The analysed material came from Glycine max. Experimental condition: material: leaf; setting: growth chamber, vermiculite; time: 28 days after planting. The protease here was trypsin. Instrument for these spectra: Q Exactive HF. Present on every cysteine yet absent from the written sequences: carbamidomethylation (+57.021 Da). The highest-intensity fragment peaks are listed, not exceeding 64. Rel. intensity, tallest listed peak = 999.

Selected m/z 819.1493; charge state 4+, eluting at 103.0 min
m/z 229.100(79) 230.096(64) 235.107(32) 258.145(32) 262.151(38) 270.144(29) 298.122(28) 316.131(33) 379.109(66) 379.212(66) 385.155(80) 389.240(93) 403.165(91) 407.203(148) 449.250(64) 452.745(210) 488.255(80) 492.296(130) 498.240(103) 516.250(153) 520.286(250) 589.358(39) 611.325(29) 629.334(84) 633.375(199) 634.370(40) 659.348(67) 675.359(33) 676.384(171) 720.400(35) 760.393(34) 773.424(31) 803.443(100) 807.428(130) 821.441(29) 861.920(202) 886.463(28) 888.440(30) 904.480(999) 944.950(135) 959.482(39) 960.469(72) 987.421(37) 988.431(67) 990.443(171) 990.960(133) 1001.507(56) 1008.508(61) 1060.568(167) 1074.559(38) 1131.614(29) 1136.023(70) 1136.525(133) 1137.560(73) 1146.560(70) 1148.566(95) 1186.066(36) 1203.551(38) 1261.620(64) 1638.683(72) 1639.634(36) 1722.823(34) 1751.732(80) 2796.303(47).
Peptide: APTHIISTISDDRGEEPCYAGVPMSSIIEK
How sure: confident, 99%
PTMs: only the fixed ones
Molecular formula: C140H225N37O49S2
Precursor mass error: -0.4 ppm
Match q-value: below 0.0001
Observed mass: 3272.568 Da
Stretches of unproven order: A1-T3, I9-E16, P17-C18, S26-I27, I28-K30
Assigned peaks:
ion	m/z
internal PM	229.100
internal YA	235.107
y2-H2O	258.145
b3	270.144
internal PMS-H2O	298.122
internal PMS	316.131
y3	389.240
internal PMSS	403.165
b4	407.203
internal PTHI	449.250
y8(2+)	452.745
a5	492.296
internal PMSSI	516.250
b5	520.286
y5	589.358
internal PMSSII	629.334
b6	633.375
y6	676.384
b7	720.400
b8-H2O	803.443
y7	807.428
b8	821.441
b16(2+)	861.920
y8-H2O	886.463
y8	904.480
b18(2+)	990.443
y10	1060.568
y11	1131.614
b21(2+)	1136.023
b21(2+) M+1	1136.525
b16	1722.823